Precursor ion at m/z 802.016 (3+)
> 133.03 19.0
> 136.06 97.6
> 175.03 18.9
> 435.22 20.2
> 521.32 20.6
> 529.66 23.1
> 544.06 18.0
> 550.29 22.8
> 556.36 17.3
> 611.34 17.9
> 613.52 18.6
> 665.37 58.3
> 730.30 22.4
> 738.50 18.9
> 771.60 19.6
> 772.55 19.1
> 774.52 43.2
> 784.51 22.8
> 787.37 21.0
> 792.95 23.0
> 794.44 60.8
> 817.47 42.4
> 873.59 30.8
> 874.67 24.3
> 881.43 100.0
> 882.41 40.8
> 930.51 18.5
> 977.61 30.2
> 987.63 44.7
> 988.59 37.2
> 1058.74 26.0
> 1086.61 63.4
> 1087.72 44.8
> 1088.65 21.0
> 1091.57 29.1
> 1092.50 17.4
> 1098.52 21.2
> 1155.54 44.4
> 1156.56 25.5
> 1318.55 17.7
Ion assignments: y(7) = 881.43; imm(Y) = 136.06; b(10) = 1086.61; y(6) = 794.44; y(5) = 665.37; b(10) iso1 = 1087.72; b(9) = 987.63; y(10) = 1155.54; b(6) = 774.52; y(7) iso1 = 882.41; b(7) = 873.59; y(10) iso1 = 1156.56; y(4) = 550.29; y(9) = 1098.52; y(8)++ = 521.32; y(3) = 435.22; b(8) = 930.51; b(10)++ = 544.06; b(5) = 611.34; y(11) = 1318.55
Match: VTSWHYVGGVYGGC[Carbamidomethyl]SEDDM[Oxidation]LR - 99%
Modified residues: carbamidomethylation on C14 and oxidation on M19
Matched intensity: 63%
Bonds covered: 14 of 20
Protein match: Dipeptidyl peptidase 1 (CPC2, A0A125YLA1)
Location: 510-530
Organism: Toxoplasma gondii
Measured neutral mass: 2403.026 Da
Stretches of unproven order: V1-H5, M19-R21

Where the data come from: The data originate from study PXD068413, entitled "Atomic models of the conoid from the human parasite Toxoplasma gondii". Organism: Toxoplasma gondii. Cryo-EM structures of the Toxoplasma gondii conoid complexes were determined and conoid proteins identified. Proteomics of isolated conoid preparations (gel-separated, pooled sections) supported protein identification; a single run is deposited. Peptides were produced with trypsin as the protease. Instrument | Orbitrap Eclipse. Fragment masses are of low resolution, good to about 0.5 m/z.